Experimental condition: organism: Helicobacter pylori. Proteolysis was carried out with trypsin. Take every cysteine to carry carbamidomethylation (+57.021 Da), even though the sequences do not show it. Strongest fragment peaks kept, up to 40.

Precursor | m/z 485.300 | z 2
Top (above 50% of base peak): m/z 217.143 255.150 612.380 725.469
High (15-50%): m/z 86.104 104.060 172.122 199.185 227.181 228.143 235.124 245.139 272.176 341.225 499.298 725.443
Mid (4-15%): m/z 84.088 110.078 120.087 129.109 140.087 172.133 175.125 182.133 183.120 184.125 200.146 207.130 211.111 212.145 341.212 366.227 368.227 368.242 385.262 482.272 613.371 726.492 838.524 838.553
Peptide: MLIINLPR
Conf.: likely
Alternative assignments: MLLINLPR, unlikely
Measured neutral mass: 968.585 Da
Peak annotations for the first candidate: a(2) (217.143); y(5) (612.380); y(6) (725.469); y(2)-17 (255.150); y(4) (499.298); b(2) (245.139); internal-IIN (341.225); y(2) (272.176); internal-LI-28 (199.185); internal-LI (227.181); y(1) (175.125); y(4)-17 (482.272); y(7) (838.553); y(3)-17 (368.227); y(3) (385.262)